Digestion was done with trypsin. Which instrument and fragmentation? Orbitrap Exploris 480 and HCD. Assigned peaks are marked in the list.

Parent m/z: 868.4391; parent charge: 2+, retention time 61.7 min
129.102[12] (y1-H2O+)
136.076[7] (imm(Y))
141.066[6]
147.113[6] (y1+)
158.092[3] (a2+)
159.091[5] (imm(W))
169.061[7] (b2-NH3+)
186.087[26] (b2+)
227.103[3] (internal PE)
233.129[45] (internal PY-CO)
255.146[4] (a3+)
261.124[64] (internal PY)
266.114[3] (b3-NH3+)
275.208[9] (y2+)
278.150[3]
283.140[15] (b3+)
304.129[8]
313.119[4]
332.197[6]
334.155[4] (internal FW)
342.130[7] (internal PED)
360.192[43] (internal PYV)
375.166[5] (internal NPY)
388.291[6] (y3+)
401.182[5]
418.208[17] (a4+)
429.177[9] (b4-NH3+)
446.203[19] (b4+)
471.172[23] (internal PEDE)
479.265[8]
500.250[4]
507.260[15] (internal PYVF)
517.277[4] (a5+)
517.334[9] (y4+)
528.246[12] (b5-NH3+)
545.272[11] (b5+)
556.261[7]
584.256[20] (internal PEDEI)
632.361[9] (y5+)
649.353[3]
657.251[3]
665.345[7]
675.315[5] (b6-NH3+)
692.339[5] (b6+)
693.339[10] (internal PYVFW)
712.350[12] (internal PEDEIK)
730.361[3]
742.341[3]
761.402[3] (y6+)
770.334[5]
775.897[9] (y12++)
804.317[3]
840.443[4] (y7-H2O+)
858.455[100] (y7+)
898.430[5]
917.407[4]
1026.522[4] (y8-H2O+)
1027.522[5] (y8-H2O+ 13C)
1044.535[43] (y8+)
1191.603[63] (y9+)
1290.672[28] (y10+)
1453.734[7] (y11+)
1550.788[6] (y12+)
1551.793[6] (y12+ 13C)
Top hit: ANPYVFWPEDEIKK, 0.99
Modifications: none; Molecular formula: C83H118N18O23; Calculated mass: 1734.8617 Da; Mass error: +1.1 ppm